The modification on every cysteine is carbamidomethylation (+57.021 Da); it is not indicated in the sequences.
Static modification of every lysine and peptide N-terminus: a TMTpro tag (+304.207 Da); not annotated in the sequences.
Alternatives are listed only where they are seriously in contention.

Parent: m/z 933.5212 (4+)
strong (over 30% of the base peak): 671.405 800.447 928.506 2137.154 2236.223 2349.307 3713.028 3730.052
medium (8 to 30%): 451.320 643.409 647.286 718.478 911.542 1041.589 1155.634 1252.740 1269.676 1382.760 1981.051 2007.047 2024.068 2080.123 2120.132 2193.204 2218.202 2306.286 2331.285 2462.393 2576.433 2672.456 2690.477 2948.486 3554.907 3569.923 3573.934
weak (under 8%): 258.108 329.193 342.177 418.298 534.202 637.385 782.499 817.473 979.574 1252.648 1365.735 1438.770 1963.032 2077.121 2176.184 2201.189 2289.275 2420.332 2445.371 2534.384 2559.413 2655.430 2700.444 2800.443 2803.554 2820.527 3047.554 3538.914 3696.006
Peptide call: ID(-h2o)GVEQLNNILVIGMTNRPDLIDEALLRPGR
Estimated probability: 85%
Other possibilities: n/a
Theoretical neutral mass: 3730.0525 Da
Peak assignments: 258.108 = EQ internal, 329.193 = y3, 342.177 = LNN internal, 418.298 = b1, 643.409 = a4, 671.405 = b4, 782.499 = y7, 800.447 = b5, 911.542 = y8, 928.506 = b6, 1041.589 = b7, 1155.634 = b8, 1252.648 = b9-NH3, 1252.740 = y11, 1269.676 = b9, 1365.735 = b10-NH3, 1382.760 = b10, 2007.047 = y18-NH3, 2024.068 = y18, 2120.132 = y19-NH3, 2137.154 = y19, 2218.202 = y20-H2O, 2236.223 = y20, 2331.285 = y21-H2O, 2349.307 = y21, 2445.371 = y22-NH3, 2462.393 = y22, 2559.413 = y23-NH3, 2576.433 = y23, 2672.456 = y24-H2O, 2690.477 = y24, 2803.554 = y25, 2820.527 = b23, 3538.914 = b30-H2O

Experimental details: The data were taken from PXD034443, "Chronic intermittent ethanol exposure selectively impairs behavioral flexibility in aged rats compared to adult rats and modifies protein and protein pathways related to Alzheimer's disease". Biological source: Rattus norvegicus. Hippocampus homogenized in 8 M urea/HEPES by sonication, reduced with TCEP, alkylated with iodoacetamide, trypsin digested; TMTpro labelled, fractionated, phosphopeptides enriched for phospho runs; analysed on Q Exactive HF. Sample conditions: material: hippocampus; time: aged (70 weeks old at start); tmt mix: ethanol gavage and water gavage rats; fraction: 12. Enzyme used for proteolysis: trypsin. What were the spectra measured on? Q Exactive HF.